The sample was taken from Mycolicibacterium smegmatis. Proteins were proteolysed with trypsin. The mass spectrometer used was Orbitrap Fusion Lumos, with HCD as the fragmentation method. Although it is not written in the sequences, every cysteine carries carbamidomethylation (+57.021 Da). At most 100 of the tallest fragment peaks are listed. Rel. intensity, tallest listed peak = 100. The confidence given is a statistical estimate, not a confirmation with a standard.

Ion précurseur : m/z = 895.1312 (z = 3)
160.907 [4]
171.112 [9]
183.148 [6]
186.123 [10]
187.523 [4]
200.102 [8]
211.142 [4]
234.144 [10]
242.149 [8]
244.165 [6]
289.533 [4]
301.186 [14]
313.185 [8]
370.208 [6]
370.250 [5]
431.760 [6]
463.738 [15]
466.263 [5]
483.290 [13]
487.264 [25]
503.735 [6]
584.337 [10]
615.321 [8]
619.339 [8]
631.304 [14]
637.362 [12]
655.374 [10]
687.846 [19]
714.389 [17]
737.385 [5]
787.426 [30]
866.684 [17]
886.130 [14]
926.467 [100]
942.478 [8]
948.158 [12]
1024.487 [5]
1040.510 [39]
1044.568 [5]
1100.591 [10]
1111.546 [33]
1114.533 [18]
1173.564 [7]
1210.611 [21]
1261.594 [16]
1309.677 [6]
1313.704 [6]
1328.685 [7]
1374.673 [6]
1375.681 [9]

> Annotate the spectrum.
244.165: y2 +PK | 301.186: y3 +G | 487.264: y4 +W | 615.321: y5 +Q | 714.389: y6 +V | 926.467: y8 +PD | 463.738: y8 2+ | 1040.510: y9 +N | 1111.546: y10 +A | 1210.611: y11 +V | 1309.677: y12 +V | 171.112: b2 +AV | 242.149: b3 +A | 370.208: b4 +Q | 483.290: b5 +L | 584.337: b6 +T | 655.374: b7 +A | 1114.533: b12 | 1261.594: b13 +F | 1374.673: b14 +L | 466.263: b5-NH3 | 637.362: b7-H2O | 200.102: AQ internal | 313.185: AQL internal | 1375.681: b14 isotope

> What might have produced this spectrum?
AVAQLTAGEGTDFLVVANPDVQWGPK
Probability correct: 99%
Could also be: n/a

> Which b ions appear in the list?
b2, b3, b4, b5, b6, b7, b12, b13 and b14.

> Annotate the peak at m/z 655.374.
The annotation at m/z 655.374 is b7, which stands for the first 7 residues (AVAQLTA), charge 1+.